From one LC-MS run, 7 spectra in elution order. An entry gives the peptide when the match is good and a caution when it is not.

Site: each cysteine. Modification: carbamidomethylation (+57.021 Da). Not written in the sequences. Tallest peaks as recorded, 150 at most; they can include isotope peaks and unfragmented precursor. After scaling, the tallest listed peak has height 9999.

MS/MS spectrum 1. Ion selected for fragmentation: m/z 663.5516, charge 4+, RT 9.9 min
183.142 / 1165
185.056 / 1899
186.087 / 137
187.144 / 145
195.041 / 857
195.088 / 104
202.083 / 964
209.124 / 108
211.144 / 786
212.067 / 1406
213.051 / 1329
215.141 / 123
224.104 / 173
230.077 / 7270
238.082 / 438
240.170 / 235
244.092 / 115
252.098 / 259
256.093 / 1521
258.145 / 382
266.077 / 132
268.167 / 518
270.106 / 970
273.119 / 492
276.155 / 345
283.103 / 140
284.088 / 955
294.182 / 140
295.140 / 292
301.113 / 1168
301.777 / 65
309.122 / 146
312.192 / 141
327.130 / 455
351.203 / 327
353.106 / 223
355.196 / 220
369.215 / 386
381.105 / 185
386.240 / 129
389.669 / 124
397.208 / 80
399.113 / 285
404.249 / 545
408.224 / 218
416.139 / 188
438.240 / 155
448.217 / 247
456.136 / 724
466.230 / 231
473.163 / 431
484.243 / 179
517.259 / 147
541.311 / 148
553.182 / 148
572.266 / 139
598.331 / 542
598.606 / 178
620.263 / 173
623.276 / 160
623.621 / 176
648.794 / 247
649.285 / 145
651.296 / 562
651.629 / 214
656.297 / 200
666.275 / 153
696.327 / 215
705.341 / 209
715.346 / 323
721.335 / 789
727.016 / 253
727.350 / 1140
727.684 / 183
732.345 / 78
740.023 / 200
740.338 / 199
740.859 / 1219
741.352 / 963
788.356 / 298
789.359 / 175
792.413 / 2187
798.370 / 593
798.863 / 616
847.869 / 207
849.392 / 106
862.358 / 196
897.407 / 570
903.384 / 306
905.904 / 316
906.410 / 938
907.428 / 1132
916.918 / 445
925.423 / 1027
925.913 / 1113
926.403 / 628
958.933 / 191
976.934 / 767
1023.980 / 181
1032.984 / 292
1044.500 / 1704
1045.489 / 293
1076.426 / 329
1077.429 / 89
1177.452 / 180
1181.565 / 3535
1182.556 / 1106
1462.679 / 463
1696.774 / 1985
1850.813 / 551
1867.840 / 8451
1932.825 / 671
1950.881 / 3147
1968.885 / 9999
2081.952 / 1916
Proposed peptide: DNAN[Deamidated]GPLTGNTDALDHHDGHGHKEK
Estimated confidence: very likely
Error: +0.6 ppm | Intensity explained: 73% | Protein: Uncharacterized protein (SMACR_05340, A0A8S8ZSR6) | Stretches of unproven order: D1-N2, G19-H20, E24-K25
Fragment ions: 186.087 is internal-NA, 187.144 is internal-LT-28, 195.088 is internal-GH, 202.083 is a2, 211.144 is internal-PL, 212.067 is b2-18, 213.051 is b2-17, 215.141 is internal-LT, 230.077 is b2, 244.092 is internal-AN[Deamidated]G, 258.145 is y2-18, 268.167 is internal-GPL, 270.106 is internal-N[Deamidated]GP, 273.119 is a3, 276.155 is y2, 283.103 is b3-18, 284.088 is b3-17, 294.182 is internal-PLT-18, 301.113 is b3, 312.192 is internal-PLT, 369.215 is internal-GPLT, 386.240 is y3-18, 399.113 is b4-17, 404.249 is y3, 416.139 is b4, 456.136 is b5-17, 473.163 is b5, 541.311 is y4, 553.182 is b6-17, 598.331 is y5, 623.276 is y17^3, 648.794 is y11^2, 666.275 is b7-17, 696.327 is y12-18^2, 705.341 is y12^2, 727.016 is y20^3, 732.345 is y13-17^2, 740.859 is y13^2, 792.413 is y7, 798.370 is y14^2, 897.407 is y16-17^2, 905.904 is y16^2, 907.428 is y8, 925.423 is y17-18^2, 925.913 is y17-17^2, 1032.984 is y19-17^2, 1044.500 is y9, 1181.565 is y10, 1462.679 is y13-18, 1696.774 is y15, 1850.813 is y17-17, 1867.840 is y17, 1950.881 is y18-18, 1968.885 is y18, 2081.952 is y19

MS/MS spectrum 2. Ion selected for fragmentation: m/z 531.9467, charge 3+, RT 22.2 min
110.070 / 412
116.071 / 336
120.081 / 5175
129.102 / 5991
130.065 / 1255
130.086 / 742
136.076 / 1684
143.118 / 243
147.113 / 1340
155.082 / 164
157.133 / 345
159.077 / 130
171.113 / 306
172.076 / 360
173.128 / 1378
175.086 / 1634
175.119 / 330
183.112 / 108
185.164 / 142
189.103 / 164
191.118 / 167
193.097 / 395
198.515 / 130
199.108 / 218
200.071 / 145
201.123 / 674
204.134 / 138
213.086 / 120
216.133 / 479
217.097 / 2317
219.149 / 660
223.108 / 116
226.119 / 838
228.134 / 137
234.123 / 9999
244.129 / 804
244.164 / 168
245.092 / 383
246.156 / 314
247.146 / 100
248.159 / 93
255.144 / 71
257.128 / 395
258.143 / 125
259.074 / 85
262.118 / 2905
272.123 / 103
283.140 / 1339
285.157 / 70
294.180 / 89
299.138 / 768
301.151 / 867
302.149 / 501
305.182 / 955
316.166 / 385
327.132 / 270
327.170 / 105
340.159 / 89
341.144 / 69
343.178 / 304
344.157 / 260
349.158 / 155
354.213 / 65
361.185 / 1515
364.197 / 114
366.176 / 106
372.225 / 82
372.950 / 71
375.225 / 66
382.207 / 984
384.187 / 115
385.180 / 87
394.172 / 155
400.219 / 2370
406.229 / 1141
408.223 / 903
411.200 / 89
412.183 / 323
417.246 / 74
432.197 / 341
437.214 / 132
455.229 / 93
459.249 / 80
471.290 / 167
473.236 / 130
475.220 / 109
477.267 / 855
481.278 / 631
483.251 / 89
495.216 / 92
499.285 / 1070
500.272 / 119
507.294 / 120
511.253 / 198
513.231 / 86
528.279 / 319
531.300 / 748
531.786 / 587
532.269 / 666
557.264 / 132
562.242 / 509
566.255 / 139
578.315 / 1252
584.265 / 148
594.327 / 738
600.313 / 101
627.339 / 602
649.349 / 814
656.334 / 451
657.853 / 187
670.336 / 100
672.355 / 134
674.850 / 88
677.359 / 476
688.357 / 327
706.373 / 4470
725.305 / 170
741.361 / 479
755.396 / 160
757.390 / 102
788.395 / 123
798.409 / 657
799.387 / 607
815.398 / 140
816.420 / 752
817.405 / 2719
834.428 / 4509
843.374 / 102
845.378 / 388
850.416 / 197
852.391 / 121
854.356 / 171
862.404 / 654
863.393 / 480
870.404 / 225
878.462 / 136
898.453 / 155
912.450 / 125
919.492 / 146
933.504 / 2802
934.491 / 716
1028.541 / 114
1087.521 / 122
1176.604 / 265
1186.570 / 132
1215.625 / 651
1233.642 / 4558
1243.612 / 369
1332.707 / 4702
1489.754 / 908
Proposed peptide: NFVGDKVQGATATASK
Estimated confidence: near certain
Error: +1.5 ppm | Intensity explained: 62% | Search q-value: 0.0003 | Protein: Glucose-repressible protein (SMACR_02601, A0A8S9A659) | Specificity: one end was not made by the enzyme | Stretches of unproven order: N1-F2, D5-K6, A14-S15
Fragment ions: 120.081 is imm F, 129.102 is y1-18, 130.086 is y1-17, 147.113 is y1, 159.077 is internal-AS, 216.133 is y2-18, 228.134 is internal-VQ, 234.123 is a2, 244.129 is internal-DK, 245.092 is b2-17, 262.118 is b2, 272.123 is internal-VGD, 285.157 is internal-VQG, 301.151 is internal-GDK, 305.182 is y3, 343.178 is b3-18, 344.157 is b3-17, 361.185 is b3, 400.219 is internal-VGDK, 406.229 is y4, 459.249 is y5-18, 473.236 is b9^2, 477.267 is y5, 578.315 is y6, 649.349 is y7, 657.853 is y14-18^2, 688.357 is y8-18, 706.373 is y8, 816.420 is y9-18, 817.405 is y9-17, 834.428 is y9, 933.504 is y10, 1176.604 is y12, 1215.625 is y13-18, 1233.642 is y13, 1332.707 is y14

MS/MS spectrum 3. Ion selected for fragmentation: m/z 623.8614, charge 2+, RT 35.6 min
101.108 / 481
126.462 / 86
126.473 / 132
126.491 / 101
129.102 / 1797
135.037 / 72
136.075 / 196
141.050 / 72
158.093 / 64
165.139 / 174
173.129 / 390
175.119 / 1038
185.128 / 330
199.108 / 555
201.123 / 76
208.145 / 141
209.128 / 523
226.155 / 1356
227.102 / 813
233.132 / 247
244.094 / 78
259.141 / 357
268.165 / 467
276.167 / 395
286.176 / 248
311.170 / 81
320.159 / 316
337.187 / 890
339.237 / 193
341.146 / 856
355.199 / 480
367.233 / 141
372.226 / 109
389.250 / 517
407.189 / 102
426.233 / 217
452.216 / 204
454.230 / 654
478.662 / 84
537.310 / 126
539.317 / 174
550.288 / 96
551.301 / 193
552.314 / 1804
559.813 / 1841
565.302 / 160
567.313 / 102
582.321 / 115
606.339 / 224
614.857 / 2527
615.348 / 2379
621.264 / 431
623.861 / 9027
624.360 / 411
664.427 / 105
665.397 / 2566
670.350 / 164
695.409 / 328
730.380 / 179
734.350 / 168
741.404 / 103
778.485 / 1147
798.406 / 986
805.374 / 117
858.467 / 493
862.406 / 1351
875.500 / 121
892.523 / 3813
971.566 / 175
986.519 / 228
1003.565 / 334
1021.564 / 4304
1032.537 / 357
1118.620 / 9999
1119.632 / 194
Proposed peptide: KPENLLYLTR
Estimated confidence: near certain
Error: +0.1 ppm | Intensity explained: 84% | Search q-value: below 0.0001 | Protein: calcium/calmodulin-dependent protein kinase (SMACR_04619, A0A8S9A796) | Specificity: one end was not made by the enzyme | Stretches of unproven order: none
Fragment ions: 101.108 is a1, 136.075 is imm Y, 158.093 is y1-17, 175.119 is y1, 199.108 is internal-PE-28, 208.145 is b2-18, 209.128 is b2-17, 226.155 is b2, 227.102 is internal-PE, 244.094 is internal-EN, 259.141 is y2-17, 276.167 is y2, 337.187 is b3-18, 341.146 is internal-PEN, 355.199 is b3, 372.226 is y3-17, 389.250 is y3, 452.216 is b4-17, 454.230 is internal-PENL, 551.301 is y9-17^2, 552.314 is y4, 559.813 is y9^2, 565.302 is b5-17, 567.313 is internal-PENLL, 582.321 is b5, 614.857 is prec-18^2, 615.348 is prec-17^2, 623.861 is prec^2, 624.360 is prec^2+i, 665.397 is y5, 695.409 is b6, 730.380 is internal-PENLLY, 778.485 is y6, 858.467 is b7, 875.500 is y7-17, 892.523 is y7, 1003.565 is y8-18, 1021.564 is y8, 1118.620 is y9, 1119.632 is y9+i

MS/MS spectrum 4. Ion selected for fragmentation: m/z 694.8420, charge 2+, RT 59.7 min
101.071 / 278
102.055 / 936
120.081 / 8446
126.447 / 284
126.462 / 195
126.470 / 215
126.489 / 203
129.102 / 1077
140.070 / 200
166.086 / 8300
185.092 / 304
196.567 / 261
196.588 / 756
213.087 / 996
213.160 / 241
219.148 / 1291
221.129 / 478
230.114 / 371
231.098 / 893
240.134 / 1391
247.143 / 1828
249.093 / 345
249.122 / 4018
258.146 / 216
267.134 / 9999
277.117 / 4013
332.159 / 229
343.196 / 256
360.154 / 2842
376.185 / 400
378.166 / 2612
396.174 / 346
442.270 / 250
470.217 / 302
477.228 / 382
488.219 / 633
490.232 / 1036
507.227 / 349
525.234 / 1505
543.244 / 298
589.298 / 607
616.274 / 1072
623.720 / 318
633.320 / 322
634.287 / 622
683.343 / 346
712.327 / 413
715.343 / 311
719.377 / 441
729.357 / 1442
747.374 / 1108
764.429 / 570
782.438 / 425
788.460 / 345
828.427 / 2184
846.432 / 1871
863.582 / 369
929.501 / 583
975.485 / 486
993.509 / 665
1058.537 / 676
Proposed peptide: EKM[Oxidation]TQIVFETF
Estimated confidence: near certain
Error: +0.1 ppm | Intensity explained: 82% | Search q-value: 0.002 | Specificity: one end was not made by the enzyme | Stretches of unproven order: E1-K2, M3-Q5
Fragment ions: 101.071 is imm Q, 102.055 is a1, 120.081 is imm F, 166.086 is y1, 213.087 is internal-ET-18, 213.160 is internal-IV, 219.148 is internal-VF-28, 230.114 is internal-TQ, 231.098 is internal-ET, 240.134 is b2-18, 247.143 is internal-VF, 249.093 is internal-M[Oxidation]T, 249.122 is y2-18, 258.146 is b2, 267.134 is y2, 277.117 is internal-FE, 343.196 is internal-TQI, 376.185 is internal-VFE, 378.166 is y3-18, 396.174 is y3, 442.270 is internal-TQIV, 488.219 is b4-18, 490.232 is internal-M[Oxidation]TQI, 525.234 is y4-18, 543.244 is y4, 616.274 is b5-18, 634.287 is b5, 719.377 is a6, 729.357 is b6-18, 747.374 is b6, 782.438 is b7-64, 828.427 is b7-18, 846.432 is b7, 993.509 is b8

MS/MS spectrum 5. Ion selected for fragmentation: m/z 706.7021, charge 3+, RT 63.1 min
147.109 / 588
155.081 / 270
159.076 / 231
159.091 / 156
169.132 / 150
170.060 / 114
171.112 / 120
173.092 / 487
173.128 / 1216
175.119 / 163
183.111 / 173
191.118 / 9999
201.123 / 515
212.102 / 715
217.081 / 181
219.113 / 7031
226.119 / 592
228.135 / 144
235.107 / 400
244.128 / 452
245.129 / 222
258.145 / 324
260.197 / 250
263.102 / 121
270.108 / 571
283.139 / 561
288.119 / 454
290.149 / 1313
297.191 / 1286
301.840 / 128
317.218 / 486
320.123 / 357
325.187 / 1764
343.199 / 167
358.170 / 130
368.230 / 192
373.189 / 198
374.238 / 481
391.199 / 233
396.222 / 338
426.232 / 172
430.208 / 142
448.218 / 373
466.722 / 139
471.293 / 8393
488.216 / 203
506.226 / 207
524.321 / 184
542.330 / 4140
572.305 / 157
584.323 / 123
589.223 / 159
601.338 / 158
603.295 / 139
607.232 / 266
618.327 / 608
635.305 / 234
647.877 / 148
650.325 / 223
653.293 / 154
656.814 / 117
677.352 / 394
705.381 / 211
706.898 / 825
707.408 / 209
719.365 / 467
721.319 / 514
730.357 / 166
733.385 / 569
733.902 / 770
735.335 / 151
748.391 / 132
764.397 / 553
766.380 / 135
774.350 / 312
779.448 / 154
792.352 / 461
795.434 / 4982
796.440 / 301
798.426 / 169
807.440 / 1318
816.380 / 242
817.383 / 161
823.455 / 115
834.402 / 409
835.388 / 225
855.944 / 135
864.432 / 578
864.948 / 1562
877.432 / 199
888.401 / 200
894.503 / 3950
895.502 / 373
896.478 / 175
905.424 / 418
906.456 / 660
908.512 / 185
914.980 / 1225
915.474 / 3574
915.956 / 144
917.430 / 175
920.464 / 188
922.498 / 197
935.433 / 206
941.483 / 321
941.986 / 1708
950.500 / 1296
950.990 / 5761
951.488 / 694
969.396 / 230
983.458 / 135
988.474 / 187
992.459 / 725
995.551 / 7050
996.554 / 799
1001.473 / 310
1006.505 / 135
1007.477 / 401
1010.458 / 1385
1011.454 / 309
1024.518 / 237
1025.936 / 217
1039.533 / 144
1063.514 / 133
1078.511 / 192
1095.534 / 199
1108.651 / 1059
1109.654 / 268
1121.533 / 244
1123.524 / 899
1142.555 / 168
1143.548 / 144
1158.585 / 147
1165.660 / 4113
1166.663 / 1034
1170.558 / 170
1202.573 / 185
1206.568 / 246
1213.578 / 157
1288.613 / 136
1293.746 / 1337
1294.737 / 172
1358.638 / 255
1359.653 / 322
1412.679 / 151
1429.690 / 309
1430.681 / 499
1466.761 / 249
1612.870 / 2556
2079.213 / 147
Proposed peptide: AFATDFGDKGITVN[Ammonia-loss]GVAPGGIK
Estimated confidence: likely
Fragment ions: 155.081 is internal-PG, 171.112 is internal-GI, 173.092 is internal-AT, 173.128 is internal-TV-28, 183.111 is internal-TV-18, 191.118 is a2, 201.123 is internal-TV, 212.102 is internal-PGG, 217.081 is internal-TD, 219.113 is b2, 226.119 is internal-APG, 228.135 is internal-GVA, 235.107 is internal-DF-28, 244.128 is internal-DK, 260.197 is y2, 263.102 is internal-DF, 270.108 is internal-ATD-18, 283.139 is internal-APGG, 288.119 is internal-ATD, 290.149 is b3, 317.218 is y3, 320.123 is internal-DFG, 325.187 is internal-GVAP, 358.170 is internal-GDKG, 373.189 is b4-18, 374.238 is y4, 391.199 is b4, 448.218 is internal-FGDK, 471.293 is y5, 488.216 is b5-18, 506.226 is b5, 542.330 is y6, 653.293 is b6, 795.434 is y9, 796.440 is y9+i, 798.426 is y17-17^2, 855.944 is y18-17^2, 894.503 is y10, 895.502 is y10+i, 906.456 is y19-17^2, 914.980 is y19^2, 935.433 is b9-18, 941.483 is y20-18^2, 941.986 is y20-17^2, 950.500 is y20^2, 992.459 is b10-18, 995.551 is y11, 996.554 is y11+i, 1010.458 is b10, 1011.454 is b10+i, 1108.651 is y12, 1109.654 is y12+i, 1165.660 is y13, 1166.663 is y13+i, 1206.568 is b12-18, 1293.746 is y14, 1612.870 is y17

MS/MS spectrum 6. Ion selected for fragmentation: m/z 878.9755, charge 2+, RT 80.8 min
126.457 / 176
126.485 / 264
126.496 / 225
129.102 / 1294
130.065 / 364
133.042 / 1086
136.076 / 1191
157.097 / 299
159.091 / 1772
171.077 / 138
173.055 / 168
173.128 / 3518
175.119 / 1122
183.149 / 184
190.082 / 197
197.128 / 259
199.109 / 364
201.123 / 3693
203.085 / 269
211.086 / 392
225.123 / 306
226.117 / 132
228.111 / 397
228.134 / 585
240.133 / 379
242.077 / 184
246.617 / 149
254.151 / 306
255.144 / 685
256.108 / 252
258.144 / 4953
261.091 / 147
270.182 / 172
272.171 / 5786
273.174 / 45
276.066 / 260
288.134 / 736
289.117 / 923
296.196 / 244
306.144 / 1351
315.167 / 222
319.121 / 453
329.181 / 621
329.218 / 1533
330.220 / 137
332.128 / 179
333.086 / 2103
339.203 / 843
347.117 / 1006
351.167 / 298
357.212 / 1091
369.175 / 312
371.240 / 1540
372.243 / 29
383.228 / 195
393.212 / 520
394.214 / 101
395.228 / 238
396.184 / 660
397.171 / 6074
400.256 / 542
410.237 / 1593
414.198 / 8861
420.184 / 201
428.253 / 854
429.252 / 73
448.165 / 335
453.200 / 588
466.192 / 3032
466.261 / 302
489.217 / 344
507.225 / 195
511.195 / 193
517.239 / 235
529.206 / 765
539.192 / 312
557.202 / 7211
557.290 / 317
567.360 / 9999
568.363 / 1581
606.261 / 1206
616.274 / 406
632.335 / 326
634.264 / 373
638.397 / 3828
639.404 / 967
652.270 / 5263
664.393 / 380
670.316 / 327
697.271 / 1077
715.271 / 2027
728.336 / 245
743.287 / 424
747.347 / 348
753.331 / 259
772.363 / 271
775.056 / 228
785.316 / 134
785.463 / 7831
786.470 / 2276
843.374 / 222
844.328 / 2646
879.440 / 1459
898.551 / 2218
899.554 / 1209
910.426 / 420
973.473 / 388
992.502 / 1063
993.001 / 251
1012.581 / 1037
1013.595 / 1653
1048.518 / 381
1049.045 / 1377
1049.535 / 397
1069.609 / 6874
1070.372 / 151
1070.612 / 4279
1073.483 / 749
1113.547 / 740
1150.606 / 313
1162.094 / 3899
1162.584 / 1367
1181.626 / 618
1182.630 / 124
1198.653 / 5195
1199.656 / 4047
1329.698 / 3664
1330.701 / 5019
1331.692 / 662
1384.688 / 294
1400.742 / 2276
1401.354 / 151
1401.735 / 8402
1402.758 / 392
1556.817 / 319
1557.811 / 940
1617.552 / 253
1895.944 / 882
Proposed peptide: SLGVAMEGNIFAPVVPR
Estimated confidence: near certain
Error: +1.3 ppm | Intensity explained: 56% | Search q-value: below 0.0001 | Protein: non-chaperonin molecular chaperone ATPase (SMACR_04972, A0A8S8ZGD3) | Specificity: one end was not made by the enzyme | Stretches of unproven order: S1-L2, P13-V14
Fragment ions: 129.102 is internal-GV-28, 157.097 is internal-GV, 173.128 is a2, 175.119 is y1, 197.128 is internal-PV, 201.123 is b2, 203.085 is internal-AM, 228.134 is internal-NI, 240.133 is b3-18, 255.144 is y2-17, 258.144 is b3, 261.091 is internal-ME, 270.182 is internal-LGV, 272.171 is y2, 273.174 is y2+i, 296.196 is internal-PVV, 329.218 is a4, 330.220 is a4+i, 332.128 is internal-AME, 339.203 is b4-18, 357.212 is b4, 371.240 is y3, 372.243 is y3+i, 400.256 is a5, 410.237 is b5-18, 414.198 is internal-EGNI, 428.253 is b5, 429.252 is internal-IFAP, 567.360 is y5, 568.363 is y5+i, 638.397 is y6, 639.404 is y6+i, 670.316 is b7-18, 785.463 is y7, 786.470 is y7+i, 898.551 is y8, 899.554 is y8+i, 1012.581 is y9, 1069.609 is y10, 1070.612 is y10+i, 1181.626 is y11-17, 1182.630 is y11-17+i, 1198.653 is y11, 1199.656 is y11+i, 1329.698 is y12, 1330.701 is y12+i, 1400.742 is y13, 1556.817 is y15

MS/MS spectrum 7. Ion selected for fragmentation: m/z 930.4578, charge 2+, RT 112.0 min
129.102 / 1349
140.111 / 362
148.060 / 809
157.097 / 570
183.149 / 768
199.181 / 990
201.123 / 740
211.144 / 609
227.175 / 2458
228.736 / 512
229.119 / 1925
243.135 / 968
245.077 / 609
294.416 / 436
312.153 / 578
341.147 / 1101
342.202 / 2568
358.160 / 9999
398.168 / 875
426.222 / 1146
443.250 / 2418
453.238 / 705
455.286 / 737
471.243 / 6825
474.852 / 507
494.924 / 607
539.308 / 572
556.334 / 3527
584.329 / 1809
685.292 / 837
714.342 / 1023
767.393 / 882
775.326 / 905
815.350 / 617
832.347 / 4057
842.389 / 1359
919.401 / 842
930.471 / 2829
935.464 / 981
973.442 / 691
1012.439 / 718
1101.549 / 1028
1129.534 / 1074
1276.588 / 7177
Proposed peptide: LEDLLPLSFGPDQMGVE
Estimated confidence: very likely
Error: -0.7 ppm | Intensity explained: 75% | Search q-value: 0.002 | Protein: CMP/dCMP-type deaminase domain-containing protein (SMACR_12837, A0A8S8ZZ39) | Specificity: one end was not made by the enzyme | Stretches of unproven order: L1-E2, P6-F9, P11-V16
Fragment ions: 129.102 is internal-GV-28, 148.060 is y1, 157.097 is internal-GV, 183.149 is internal-LP-28, 199.181 is internal-LL-28, 201.123 is internal-LS, 211.144 is internal-LP, 227.175 is internal-LL, 229.119 is y2-18, 243.135 is b2, 245.077 is internal-ED, 341.147 is internal-PDQ, 342.202 is internal-DLL, 358.160 is b3, 398.168 is internal-GPDQ, 443.250 is a4, 453.238 is b4-18, 471.243 is b4, 556.334 is a5, 584.329 is b5, 775.326 is y7, 832.347 is y8, 1276.588 is y12

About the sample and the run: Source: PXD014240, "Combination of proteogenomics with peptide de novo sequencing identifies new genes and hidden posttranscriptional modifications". In terms of species, the sample is from Sordaria macrospora. Experimental condition: strain: R19027 (wild type); genotype: wild type; genome: PRJNA391581; material: mycelium; time: 7 days; medium: BMM liquid medium; method: trypsin digestion, pH 8. Digestion protease: trypsin.